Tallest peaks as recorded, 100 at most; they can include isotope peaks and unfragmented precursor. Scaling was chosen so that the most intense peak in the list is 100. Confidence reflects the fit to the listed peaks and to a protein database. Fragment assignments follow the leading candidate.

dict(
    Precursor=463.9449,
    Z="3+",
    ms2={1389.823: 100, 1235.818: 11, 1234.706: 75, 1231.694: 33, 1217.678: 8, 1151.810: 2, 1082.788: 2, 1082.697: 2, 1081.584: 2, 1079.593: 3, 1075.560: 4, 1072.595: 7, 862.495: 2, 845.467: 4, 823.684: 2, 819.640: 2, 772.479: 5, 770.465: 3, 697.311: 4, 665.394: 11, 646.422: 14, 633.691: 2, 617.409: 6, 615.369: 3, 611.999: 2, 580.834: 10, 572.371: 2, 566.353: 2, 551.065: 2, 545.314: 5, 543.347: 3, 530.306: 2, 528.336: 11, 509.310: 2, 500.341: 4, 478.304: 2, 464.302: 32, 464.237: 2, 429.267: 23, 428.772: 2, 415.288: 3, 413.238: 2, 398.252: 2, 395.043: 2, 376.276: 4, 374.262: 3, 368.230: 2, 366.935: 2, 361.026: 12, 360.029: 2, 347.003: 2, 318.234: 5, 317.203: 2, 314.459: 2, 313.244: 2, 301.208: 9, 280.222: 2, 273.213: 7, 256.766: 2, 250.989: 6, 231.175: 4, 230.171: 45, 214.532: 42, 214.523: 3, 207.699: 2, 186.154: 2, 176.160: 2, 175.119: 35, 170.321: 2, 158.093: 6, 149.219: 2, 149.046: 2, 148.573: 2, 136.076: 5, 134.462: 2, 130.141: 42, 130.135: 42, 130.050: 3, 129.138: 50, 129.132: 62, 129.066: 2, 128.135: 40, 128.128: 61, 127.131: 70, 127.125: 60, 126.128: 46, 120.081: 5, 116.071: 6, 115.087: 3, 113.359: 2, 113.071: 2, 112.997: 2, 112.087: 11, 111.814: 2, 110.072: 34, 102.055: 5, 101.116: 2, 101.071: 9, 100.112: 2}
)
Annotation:
175.119	y1
646.422	y4
862.495	y6
545.314	y8(2+)
301.208	b1
429.267	b2
528.336	b3
615.369	b4
158.093	y1-17
572.371	y3-17
845.467	y6-17
1072.595	y8-17
273.213	a1
500.341	a3
1389.823	p
101.071	imm Q
102.055	imm E
112.087	imm R-17
230.171	intact tag
126.128	tag reporter
127.125	tag reporter
127.131	tag reporter
128.128	tag reporter
128.135	tag reporter
129.132	tag reporter
129.138	tag reporter
130.135	tag reporter
130.141	tag reporter
231.175	intact tag 13C
Call: [TMT6plex]-AQVSEGK[TMT6plex]GR (near certain, 99%)
PTMs: a TMT 6/10/11-plex tag on the N-terminus and a TMT 6/10/11-plex tag on K7
Formula: C53[13C]8H106N16[15N]2O18
Error: -0.9 ppm
Intensity explained: 65%
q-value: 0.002
Protein match: Peptidyl-prolyl cis-trans isomerase FKBP10 (FKBP10, Q96AY3)
Position in protein: 528-536
Observed mass: 1388.813 Da
Stretches of unproven order: G6-G8

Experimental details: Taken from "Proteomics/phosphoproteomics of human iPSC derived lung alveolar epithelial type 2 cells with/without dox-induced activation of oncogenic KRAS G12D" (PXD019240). Origin (species): Homo sapiens. Experimental condition: strain: iPSC line with NKX2-1 GFP and SFTPC tdTomato reporters; material: iPSC-derived alveolar epithelial type 2 cells; genotype: doxycycline-inducible KRAS G12D in AAVS1; extract: whole proteome; tmt mix: doxycycline vs vehicle. Digest: trypsin. Instrument | Q Exactive HF-X. Fragments with a clear isotope pattern were recalculated as singly charged ions.